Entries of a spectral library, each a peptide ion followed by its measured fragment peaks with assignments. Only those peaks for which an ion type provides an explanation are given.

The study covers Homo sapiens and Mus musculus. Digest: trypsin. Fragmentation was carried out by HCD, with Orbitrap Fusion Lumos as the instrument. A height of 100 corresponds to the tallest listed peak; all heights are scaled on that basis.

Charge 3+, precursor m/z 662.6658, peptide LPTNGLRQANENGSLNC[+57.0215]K
-----
147.113 ... 7 (y1)
171.113 ... 12 (int GL)
183.149 ... 22 (a2)
199.107 ... 11 (int PT)
211.144 ... 18 (b2)
307.143 ... 18 (y2)
421.187 ... 16 (y3)
534.270 ... 9 (y4)
621.303 ... 9 (y5)
624.971 ... 88 (y17 3+)
656.992 ... 15 (parent-NH3 3+)
678.323 ... 25 (y6)
695.829 ... 10 (y12 2+)
780.881 ... 19 (y14 2+)
792.367 ... 19 (y7)
829.391 ... 15 (y15-NH3 2+)
837.902 ... 48 (y15 2+)
879.421 ... 7 (y16-H2O 2+)
879.915 ... 19 (y16-NH3 2+)
888.426 ... 100 (y16 2+)
921.411 ... 8 (y8)
928.441 ... 9 (y17-NH3 2+)
928.941 ... 12 (y17-NH3 2+ M+1)
936.953 ... 47 (y17 2+)
1035.454 ... 8 (y9)
-----
Confidence in the match: 99%

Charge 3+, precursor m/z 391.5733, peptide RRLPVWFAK
-----
147.113 ... 34 (y1)
157.108 ... 6 (b2 2+)
159.092 ... 22 (immonium W)
200.139 ... 4 (y2-H2O)
218.150 ... 13 (y2)
311.711 ... 19 (b5 2+)
365.218 ... 6 (y3)
404.751 ... 77 (b6 2+)
409.267 ... 20 (b3-NH3)
478.285 ... 100 (b7 2+)
513.803 ... 46 (b8 2+)
551.297 ... 10 (y4)
605.388 ... 17 (b5-NH3)
622.414 ... 7 (b5)
791.465 ... 13 (b6-NH3)
808.492 ... 15 (b6)
955.558 ... 5 (b7)
-----
Confidence in the match: 99%

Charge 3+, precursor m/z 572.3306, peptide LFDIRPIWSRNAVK
-----
147.113 ... 10 (y1)
233.165 ... 33 (a2)
261.160 ... 8 (b2)
376.187 ... 5 (b3)
447.271 ... 10 (y11 3+)
534.636 ... 5 (y13 3+)
566.328 ... 2 (parent-H2O 3+)
566.659 ... 4 (parent-NH3 3+)
613.860 ... 4 (y10 2+)
661.397 ... 5 (y11-H2O 2+)
661.892 ... 7 (y11-NH3 2+)
670.403 ... 71 (y11 2+)
674.395 ... 4 (y6)
718.911 ... 6 (y12-H2O 2+)
719.405 ... 15 (y12-NH3 2+)
727.916 ... 100 (y12 2+)
735.405 ... 19 (b12 2+)
784.939 ... 38 (b13 2+)
792.445 ... 6 (y13-H2O 2+)
792.940 ... 12 (y13-NH3 2+)
801.450 ... 92 (y13 2+)
855.509 ... 3 (b7)
860.474 ... 3 (y7)
1070.610 ... 6 (y9)
-----
Confidence in the match: 99%

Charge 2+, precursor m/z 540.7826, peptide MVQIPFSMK
-----
147.113 ... 7 (y1)
203.121 ... 77 (a2)
214.155 ... 7 (int QI-CO)
228.134 ... 7 (int VQ)
231.116 ... 18 (b2)
242.150 ... 4 (int QI)
245.129 ... 2 (int PF)
278.154 ... 3 (y2)
305.157 ... 9 (y5 2+)
314.150 ... 2 (int PFS-H2O)
332.161 ... 7 (int PFS)
359.175 ... 28 (b3)
365.186 ... 10 (y3)
416.723 ... 10 (y7-H2O 2+)
463.201 ... 3 (int PFSM)
472.259 ... 2 (b4)
512.254 ... 4 (y4)
591.296 ... 4 (y5-H2O)
609.306 ... 100 (y5)
704.377 ... 2 (y6-H2O)
722.390 ... 34 (y6)
832.438 ... 10 (y7-H2O)
833.423 ... 32 (y7-NH3)
850.448 ... 46 (y7)
949.516 ... 13 (y8)
-----
Confidence in the match: 99%